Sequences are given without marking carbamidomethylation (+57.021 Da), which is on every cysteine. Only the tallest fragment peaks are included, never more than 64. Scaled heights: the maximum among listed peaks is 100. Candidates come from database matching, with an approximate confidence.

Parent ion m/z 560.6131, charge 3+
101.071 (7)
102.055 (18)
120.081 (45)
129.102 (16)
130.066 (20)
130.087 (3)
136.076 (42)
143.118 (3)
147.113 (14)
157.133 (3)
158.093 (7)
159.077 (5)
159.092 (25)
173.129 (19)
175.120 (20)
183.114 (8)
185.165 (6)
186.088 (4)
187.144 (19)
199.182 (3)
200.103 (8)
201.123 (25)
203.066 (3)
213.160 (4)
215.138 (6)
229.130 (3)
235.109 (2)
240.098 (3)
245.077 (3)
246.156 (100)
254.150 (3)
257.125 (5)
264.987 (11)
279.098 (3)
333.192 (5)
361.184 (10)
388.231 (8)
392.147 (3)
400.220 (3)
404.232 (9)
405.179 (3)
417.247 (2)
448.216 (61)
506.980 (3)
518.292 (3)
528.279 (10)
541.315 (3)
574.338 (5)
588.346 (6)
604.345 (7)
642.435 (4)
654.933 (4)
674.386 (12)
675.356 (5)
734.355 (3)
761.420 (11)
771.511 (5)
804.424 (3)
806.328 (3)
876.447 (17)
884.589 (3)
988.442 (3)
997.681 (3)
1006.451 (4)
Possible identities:
1. LSAQQFEDSILSDAR | confident, 99%
PTMs: none | Formula: C71H114N20O27 | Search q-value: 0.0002 | Species: Trypanosoma brucei
Explained peaks: 101.071 = imm(Q); 102.055 = imm(E); 120.081 = imm(F); 158.093 = y(1)-17; 159.077 = int. SA; 173.129 = a(2); 175.120 = y(1); 183.114 = b(2)-18; 200.103 = int. AQ; 201.123 = b(2); 203.066 = int. DS; 229.130 = y(2)-17; 245.077 = int. ED; 246.156 = y(2); 254.150 = b(3)-18; 257.125 = int. QQ; 361.184 = y(3); 392.147 = int. FED; 400.220 = b(4); 405.179 = int. QFE; 448.216 = y(4); 528.279 = b(5); 674.386 = y(6); 761.420 = y(7); 876.447 = y(8); 988.442 = b(9)-18; 1006.451 = b(9)

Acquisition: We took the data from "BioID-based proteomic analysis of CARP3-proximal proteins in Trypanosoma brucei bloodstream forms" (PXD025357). The sample under study is from Trypanosoma brucei. The proteins were cleaved with trypsin. Acquisition was done on Q Exactive. The software merged each recognised isotope cluster into one peak at charge 1.